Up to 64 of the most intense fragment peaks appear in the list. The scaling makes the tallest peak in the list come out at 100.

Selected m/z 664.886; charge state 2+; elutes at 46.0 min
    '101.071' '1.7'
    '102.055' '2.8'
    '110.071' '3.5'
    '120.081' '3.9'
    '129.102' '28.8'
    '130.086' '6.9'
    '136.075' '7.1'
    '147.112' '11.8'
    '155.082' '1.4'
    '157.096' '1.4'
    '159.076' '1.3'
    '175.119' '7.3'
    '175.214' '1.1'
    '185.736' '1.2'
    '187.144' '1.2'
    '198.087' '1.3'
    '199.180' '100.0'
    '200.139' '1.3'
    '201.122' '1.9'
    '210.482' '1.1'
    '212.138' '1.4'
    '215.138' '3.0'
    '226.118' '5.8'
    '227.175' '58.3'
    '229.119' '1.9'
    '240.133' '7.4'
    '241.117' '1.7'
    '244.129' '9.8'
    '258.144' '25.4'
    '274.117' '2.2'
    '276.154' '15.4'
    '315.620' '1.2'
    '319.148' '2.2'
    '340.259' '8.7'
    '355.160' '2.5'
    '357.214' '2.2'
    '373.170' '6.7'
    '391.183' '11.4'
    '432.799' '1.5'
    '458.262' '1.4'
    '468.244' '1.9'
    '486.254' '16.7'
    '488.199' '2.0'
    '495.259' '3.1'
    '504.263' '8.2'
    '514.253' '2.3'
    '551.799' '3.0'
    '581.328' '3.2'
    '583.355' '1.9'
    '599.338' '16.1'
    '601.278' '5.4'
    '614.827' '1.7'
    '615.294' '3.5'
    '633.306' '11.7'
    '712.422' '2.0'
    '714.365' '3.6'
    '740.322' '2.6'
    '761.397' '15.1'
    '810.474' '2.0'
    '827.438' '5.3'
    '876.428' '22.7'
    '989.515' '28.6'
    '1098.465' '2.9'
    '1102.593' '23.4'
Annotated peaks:
147.112 → y1
276.154 → y2
391.183 → y3
504.263 → y4
633.306 → y5
761.397 → y6
876.428 → y7
989.515 → y8
495.259 → y8++
1102.593 → y9
551.799 → y9++
227.175 → b2
340.259 → b3
129.102 → y1-H2O
130.086 → y1-NH3
258.144 → y2-H2O
373.170 → y3-H2O
486.254 → y4-H2O
615.294 → y5-H2O
599.338 → y10-H2O++
199.180 → a2
201.122 → internal ID-CO
229.119 → internal ID
244.129 → internal DK
357.214 → internal IDK
102.055 → E immonium
First choice: LIIIDKEIDEK - confident
Elemental formula: C60H105N13O20
Monoisotopic mass: 1327.7599 Da
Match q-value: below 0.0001

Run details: The sample: material: cell pellet. Proteins were cut into peptides with trypsin. Instrument | Q Exactive.